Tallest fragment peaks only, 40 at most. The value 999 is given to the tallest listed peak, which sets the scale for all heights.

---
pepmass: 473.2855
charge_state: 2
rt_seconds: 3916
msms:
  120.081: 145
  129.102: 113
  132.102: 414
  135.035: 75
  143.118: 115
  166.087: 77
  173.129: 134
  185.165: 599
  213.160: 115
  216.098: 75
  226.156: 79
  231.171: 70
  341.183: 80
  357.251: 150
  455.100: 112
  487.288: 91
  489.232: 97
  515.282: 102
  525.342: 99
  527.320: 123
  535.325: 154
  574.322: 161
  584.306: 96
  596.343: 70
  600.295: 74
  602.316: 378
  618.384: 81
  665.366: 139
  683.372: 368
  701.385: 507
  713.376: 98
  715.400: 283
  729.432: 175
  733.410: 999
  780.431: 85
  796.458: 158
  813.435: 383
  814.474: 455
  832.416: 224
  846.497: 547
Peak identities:
- y1 +I, 132.102
- y6, 618.384
- y7 +D, 733.410
- y8 +L, 846.497
- b2 +VL, 213.160
- b5 +DKA, 527.320
- b7 +SS, 701.385
- b8 +L, 814.474
- y7-H2O, 715.400
- b6-H2O, 596.343
- b7-H2O, 683.372
- b8-H2O, 796.458
- a2, 185.165
Rank 1: VLDKASSLI - high
Matched intensity: 57%
Bond coverage: 6 of 8
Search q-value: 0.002
Source protein: Talin-1 (TLN1, Q9Y490)
Protein positions: 1158-1166
Neutral mass: 944.556 Da
Residues whose order the peaks leave open: K4-A5

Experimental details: Biological source: Homo sapiens. Conditions of this sample: material: primary tumor tissue (colon); clinical group: gastrointestinal stromal tumor; extract: HLA class I peptides (W6/32 immunoprecipitation). Prep note: protease digestion skipped. MS instrument: Orbitrap Ascend.